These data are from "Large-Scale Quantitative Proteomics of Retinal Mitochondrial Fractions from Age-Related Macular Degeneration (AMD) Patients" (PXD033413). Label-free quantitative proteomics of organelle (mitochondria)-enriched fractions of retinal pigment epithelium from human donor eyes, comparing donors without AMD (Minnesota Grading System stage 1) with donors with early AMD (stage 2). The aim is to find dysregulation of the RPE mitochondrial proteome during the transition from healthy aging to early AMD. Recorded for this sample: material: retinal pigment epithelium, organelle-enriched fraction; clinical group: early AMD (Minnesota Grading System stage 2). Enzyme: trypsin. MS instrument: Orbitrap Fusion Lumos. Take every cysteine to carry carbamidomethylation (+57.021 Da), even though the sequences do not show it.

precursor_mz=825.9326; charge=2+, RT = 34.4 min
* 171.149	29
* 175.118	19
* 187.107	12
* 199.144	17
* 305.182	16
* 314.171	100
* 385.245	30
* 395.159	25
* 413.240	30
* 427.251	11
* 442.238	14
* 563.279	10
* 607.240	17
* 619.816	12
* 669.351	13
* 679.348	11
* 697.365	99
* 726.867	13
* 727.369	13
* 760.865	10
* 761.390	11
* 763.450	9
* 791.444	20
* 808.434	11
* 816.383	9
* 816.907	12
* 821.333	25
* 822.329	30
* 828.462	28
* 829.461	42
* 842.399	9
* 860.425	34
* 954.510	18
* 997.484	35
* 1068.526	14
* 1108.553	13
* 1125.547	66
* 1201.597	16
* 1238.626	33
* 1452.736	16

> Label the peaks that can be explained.
171.149 a2, 199.144 b2, 305.182 y3, 314.171 b3, 385.245 a4, 413.240 b4, 442.238 y4, 563.279 y11^2+, 619.816 y12^2+, 669.351 y13^2+, 679.348 y7-H2O, 697.365 y7, 726.867 y14^2+, 727.369 y14^2+ isotope, 763.450 a8, 791.444 b8, 860.425 y8, 954.510 b9, 997.484 y9, 1068.526 y10, 1125.547 y11, 1238.626 y12, 1452.736 y14

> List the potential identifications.
VVDVIGAHYPGTHSAK
Certainty: high